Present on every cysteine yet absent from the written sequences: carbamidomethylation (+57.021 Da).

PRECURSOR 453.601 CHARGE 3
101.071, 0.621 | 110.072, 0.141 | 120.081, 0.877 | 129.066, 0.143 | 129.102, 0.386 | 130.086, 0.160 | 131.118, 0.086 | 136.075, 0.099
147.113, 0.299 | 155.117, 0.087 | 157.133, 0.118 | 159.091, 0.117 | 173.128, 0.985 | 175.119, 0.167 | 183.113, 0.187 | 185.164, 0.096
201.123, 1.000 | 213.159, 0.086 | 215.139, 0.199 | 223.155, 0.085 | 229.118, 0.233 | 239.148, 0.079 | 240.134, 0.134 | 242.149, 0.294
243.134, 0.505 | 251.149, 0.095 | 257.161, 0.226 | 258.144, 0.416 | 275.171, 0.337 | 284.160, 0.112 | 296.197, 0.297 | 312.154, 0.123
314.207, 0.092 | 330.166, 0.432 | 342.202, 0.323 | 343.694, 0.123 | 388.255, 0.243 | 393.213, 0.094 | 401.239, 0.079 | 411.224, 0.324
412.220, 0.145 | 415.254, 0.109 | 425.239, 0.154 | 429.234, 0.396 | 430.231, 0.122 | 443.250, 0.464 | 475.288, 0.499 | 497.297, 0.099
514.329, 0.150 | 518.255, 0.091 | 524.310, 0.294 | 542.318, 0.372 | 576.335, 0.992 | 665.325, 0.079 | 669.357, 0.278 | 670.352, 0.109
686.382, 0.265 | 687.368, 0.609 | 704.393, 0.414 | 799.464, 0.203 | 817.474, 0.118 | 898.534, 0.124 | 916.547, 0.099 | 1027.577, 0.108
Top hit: LSIEVLQTSLQK
Confidence in the match: near certain, 99%
Theoretical neutral mass: 1357.7817 Da
Cleavages seen: 10 of 11
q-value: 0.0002
Residues whose order the peaks leave open: L1-S2
Peak labels: y1 +K (147.113) | y2 +Q (275.171) | y3 +L (388.255) | y4 +S (475.288) | y5 +T (576.335) | y6 +Q (704.393) | y7 +L (817.474) | y8 +V (916.547) | b2 +LS (201.123) | b3 +I (314.207) | b4 +E (443.250) | b5 +V (542.318) | y1-H2O (129.102) | y1-NH3 (130.086) | y2-H2O (257.161) | y2-NH3 (258.144) | y6-H2O (686.382) | y6-NH3 (687.368) | y6-H2O++ (343.694) | y7-H2O (799.464) | y8-H2O (898.534) | y9-H2O (1027.577) | b2-H2O (183.113) | b3-H2O (296.197) | b4-H2O (425.239) | b5-H2O (524.310) | a2 (173.128) | a4 (415.254) | int. VL-CO (185.164) | int. VL (213.159) | int. IE-CO (215.139) | int. EV (229.118) | int. LQ (242.149) | int. IE (243.134) | int. SIE-H2O (312.154) | int. SIE (330.166) | int. IEV (342.202) | int. SIEV (429.234) | int. LQTS (430.231) | imm(Q) (101.071)

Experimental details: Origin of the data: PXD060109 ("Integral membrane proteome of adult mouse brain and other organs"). Sample source (organism): Mus musculus. Sample conditions: genotype: wild type; material: kidney; extract: integral membrane fraction (carbonate-extracted); time: adult. The peptides result from digestion with trypsin.